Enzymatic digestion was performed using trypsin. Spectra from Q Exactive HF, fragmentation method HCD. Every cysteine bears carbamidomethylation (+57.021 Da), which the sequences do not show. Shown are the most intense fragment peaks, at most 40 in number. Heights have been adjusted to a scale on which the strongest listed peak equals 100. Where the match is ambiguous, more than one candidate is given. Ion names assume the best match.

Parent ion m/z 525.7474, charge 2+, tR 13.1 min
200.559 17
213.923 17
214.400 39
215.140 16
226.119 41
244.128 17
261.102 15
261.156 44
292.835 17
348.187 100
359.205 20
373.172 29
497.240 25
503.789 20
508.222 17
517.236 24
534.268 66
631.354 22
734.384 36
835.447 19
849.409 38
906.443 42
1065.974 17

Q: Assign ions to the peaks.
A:
| m/z | ion |
|---|---|
| 261.16 | y2+ |
| 348.19 | y3+ |
| 534.27 | y4+ |
| 734.38 | y5+ |
| 849.41 | y6+ |
| 906.44 | y7+ |
| 497.24 | y8++ |
| 244.13 | y2-NH3+ |
| 517.24 | p-NH3++ |
| 373.17 | int GDK[Lactyl] |

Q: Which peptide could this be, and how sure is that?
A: GSGDK[Lactyl]WSNK
Confidence: 90%
Other candidates: -

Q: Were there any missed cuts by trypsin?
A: No site was missed.

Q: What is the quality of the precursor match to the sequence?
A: theoretical_mz=525.7462; error=+2.3 ppm.

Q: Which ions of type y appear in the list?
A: y2, y3, y4, y5, y6, y7 and y8.

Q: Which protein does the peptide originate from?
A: HMG box transcription factor BBX (BBX, Q8WY36), residues 765 to 773.